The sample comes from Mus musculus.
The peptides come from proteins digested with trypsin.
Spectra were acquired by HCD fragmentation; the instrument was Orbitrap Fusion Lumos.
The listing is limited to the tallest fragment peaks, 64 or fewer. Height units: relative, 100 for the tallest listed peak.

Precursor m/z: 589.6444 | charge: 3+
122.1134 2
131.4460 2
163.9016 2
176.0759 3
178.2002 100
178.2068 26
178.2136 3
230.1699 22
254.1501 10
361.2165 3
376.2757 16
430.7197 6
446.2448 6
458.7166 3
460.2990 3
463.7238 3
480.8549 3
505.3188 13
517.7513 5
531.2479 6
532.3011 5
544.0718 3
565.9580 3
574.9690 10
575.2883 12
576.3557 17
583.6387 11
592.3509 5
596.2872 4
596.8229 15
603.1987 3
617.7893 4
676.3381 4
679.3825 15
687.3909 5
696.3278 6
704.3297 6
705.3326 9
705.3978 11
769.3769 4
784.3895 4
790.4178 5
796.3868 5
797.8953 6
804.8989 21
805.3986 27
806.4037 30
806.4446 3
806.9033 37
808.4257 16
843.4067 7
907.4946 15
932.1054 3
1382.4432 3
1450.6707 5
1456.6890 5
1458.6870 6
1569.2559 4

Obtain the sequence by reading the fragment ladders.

A precursor at m/z 589.6444 with charge 3+ means a neutral mass of 1765.911 Da.

y series read C-terminus first; origin at water plus a proton (19.018):
y1 376.2757: +357.2579 = K(+229.16)
y2 505.3188: +129.0431 = E
y3 576.3557: +71.0369 = A
y4 705.3978: +129.0421 = E
y5 806.4446: +101.0468 = T
y6 907.4946: +101.0500 = T
Whole peptide (MH+) minus the last y ion: 859.42 = a stretch of undetermined residues

b ladder, read from the N-terminal end, beginning with a proton (1.007):
b2 446.2448: +445.2375 = possibly D + T, or E + S, after taking off the terminal +229.16 (order not shown)
b3 575.2883: +129.0435 = E
b4 704.3297: +129.0414 = E

The complement of y 907.4946 lies 156.10 from b 704.3297: R

So far the sequence reads [445.2375]EERTTEAEK(tmt), with masses in place of the unread parts.

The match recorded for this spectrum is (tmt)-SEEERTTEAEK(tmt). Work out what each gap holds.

445.2375: (tmt)-SE, 445.238 by calculation
Calculated mass 1765.910 Da; observed 1765.911 Da.

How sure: confident
Peak assignments: whole tag (230.1699) | y3 (576.3557) | y1 (376.2757) | y6 (907.4946) | y8²⁺ (596.8229) | y2 (505.3188) | b3 (575.2883) | p-H2O³⁺ (583.6387) | y4 (705.3978) | b5-NH3 (843.4067) | b4 (704.3297) | b5²⁺ (430.7197) | b10²⁺ (696.3278) | b2 (446.2448) | y7²⁺ (532.3011) | y4-H2O (687.3909) | a4 (676.3381) | b8²⁺ (596.2872) | y5 (806.4446)